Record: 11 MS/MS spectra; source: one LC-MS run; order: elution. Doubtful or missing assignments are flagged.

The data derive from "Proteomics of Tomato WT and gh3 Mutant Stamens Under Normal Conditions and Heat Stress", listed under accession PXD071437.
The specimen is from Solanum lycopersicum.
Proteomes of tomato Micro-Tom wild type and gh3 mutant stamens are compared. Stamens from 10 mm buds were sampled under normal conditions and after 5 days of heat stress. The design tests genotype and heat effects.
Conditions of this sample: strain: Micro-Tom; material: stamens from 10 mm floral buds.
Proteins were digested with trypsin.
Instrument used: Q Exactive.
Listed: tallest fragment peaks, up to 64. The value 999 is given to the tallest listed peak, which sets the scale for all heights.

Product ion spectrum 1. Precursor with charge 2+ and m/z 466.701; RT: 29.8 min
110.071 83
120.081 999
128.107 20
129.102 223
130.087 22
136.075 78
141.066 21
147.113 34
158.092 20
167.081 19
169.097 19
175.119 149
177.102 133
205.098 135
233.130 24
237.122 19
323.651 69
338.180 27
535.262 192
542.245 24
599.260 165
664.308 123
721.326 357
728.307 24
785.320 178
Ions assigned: immonium F at 120.08 | immonium Y at 136.08 | y1-17 at 158.09 | y1 at 175.12 | a2 at 177.10 | b2 at 205.10 | y2 at 338.18 | y5-64 at 535.26 | y4 at 542.25 | y5 at 599.26 | y6-64 at 664.31 | y7-64 at 721.33 | y6 at 728.31 | y7 at 785.32
Possible identities: {"FGEGGM(ox)YR": "fairly confident"}
From protein: GLYCOALKALOID METABOLISM 4 (GAME4, A0A3Q7J325)
Stretches of unproven order: G5-M6

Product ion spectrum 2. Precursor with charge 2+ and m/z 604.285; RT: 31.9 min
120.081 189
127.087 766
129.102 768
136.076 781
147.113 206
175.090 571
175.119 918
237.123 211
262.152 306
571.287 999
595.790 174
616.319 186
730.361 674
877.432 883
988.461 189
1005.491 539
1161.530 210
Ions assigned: immonium F at 120.08 | a2 at 175.09 | y1 at 175.12 | y5 at 616.32 | y6 at 730.36 | y7 at 877.43 | y8-17 at 988.46 | y8 at 1005.49
Possible identities: {"AMQFNQQNAR": "confident"}
From protein: Calcium-binding EF hand family protein (A0A3Q7GB54)
Stretches of unproven order: A1-M2, Q6-A9

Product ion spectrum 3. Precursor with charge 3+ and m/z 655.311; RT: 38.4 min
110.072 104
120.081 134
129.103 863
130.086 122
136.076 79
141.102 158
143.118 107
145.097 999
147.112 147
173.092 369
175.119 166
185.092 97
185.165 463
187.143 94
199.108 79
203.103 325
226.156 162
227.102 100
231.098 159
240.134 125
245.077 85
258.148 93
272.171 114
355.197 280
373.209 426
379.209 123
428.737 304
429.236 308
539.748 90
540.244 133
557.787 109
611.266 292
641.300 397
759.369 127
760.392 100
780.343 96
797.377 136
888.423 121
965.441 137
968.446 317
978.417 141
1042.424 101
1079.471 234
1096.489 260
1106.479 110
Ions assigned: none
Possible identities: unknown

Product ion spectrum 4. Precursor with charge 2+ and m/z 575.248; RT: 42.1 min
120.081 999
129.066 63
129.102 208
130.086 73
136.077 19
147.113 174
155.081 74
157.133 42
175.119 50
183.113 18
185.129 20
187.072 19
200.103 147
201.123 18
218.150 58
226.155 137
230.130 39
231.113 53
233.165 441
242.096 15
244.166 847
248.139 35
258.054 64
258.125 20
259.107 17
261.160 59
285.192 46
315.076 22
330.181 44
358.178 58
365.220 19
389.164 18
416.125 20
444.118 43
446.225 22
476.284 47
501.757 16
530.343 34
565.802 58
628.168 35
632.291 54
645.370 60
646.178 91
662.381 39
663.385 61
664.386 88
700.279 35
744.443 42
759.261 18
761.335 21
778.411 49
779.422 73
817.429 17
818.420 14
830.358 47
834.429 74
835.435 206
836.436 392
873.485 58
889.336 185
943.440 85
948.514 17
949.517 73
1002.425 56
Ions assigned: none
Possible identities: no peptide assigned

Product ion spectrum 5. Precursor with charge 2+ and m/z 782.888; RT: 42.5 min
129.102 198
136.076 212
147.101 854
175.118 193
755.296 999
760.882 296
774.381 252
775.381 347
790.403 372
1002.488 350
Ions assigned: y1 at 175.12 | prec-17(2+) at 774.38 | b7 at 775.38 | y8 at 790.40 | y10 at 1002.49
Possible identities: {"TSFARPDSVAEAASR": "tentative"}

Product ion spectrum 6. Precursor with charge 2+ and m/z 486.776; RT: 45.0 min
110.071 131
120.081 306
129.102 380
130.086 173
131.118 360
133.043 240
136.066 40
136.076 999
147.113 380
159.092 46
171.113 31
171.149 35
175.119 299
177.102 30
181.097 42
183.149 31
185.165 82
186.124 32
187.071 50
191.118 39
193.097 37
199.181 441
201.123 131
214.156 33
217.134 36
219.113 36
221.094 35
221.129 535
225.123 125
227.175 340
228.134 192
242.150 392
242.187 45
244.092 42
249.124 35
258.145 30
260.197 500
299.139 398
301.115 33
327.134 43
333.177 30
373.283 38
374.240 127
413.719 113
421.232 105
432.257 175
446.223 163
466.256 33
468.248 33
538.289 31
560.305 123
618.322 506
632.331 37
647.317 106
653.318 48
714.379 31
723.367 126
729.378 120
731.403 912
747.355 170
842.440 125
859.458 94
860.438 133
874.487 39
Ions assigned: y1 at 175.12 | a2 at 214.16 | b2-17 at 225.12 | b2 at 242.15 | int(AVS) at 258.15 | y8-18(2+) at 421.23 | y4 at 432.26 | y6 at 618.32 | y7-17 at 714.38 | y7 at 731.40 | y8-17 at 842.44 | y8 at 859.46
Possible identities: {"LQLGEAVSR": "fairly confident"}
From protein: glycine--tRNA ligase (LOC101257430, A0A3Q7IV51)
Stretches of unproven order: G4-E5, A6-S8

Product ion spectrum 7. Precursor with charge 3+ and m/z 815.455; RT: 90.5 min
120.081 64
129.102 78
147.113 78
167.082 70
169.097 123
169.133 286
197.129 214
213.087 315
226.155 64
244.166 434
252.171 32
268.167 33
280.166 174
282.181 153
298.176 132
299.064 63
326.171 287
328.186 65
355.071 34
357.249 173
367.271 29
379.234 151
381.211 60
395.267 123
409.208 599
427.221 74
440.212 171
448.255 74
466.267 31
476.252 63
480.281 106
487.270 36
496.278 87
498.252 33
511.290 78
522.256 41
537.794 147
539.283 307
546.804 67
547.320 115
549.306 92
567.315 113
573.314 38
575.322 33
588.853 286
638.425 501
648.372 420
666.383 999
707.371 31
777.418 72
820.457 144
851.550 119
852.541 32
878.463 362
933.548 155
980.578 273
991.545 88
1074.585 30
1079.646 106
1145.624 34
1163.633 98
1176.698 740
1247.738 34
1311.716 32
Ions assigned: none
Possible identities: none found

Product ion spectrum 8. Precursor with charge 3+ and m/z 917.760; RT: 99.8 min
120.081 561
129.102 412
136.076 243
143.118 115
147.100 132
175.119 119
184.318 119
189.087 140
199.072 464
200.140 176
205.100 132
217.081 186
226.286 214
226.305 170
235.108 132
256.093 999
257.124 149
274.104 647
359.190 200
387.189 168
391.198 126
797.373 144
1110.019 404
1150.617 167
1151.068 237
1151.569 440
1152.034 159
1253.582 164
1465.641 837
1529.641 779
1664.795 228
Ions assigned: none
Possible identities: not identified

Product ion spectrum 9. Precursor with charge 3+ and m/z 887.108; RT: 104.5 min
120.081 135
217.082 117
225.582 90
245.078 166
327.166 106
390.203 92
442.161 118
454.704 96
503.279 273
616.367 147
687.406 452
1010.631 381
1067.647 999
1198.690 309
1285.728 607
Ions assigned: none
Possible identities: unidentified
A peptide near this m/z would explain some peaks: DEDGASMGPLLALLQDK (2+, m/z 886.94): b2 at 245.08 | y4 at 503.28 | y5 at 616.37 | y6 at 687.41 | y9 at 1010.63 | y10 at 1067.65 | y11 at 1198.69

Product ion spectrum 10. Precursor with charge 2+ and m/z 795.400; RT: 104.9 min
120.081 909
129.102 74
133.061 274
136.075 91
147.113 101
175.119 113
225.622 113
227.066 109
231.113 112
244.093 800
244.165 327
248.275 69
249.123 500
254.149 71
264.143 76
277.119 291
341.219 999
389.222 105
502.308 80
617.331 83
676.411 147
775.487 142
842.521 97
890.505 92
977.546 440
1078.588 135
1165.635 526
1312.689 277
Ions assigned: none
Possible identities: no peptide assigned

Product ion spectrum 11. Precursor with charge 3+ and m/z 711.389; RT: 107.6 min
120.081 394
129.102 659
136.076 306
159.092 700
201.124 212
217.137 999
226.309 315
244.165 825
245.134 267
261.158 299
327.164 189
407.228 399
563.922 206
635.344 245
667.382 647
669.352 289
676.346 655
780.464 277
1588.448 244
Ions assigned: immonium F at 120.08 | y1-18 at 129.10 | immonium Y at 136.08 | immonium W at 159.09 | y2 at 244.17 | int(LF) at 261.16 | y3 at 407.23 | y5 at 667.38 | b7 at 669.35 | y6 at 780.46
Possible identities: {"DGKPIGTPTALDWLFIYPK": "fairly confident"}
From protein: Vicianin hydrolase-like (LOC101254849, A0A3Q7IFC2)
Stretches of unproven order: D1-T7, P8-W13, F15-I16, P18-K19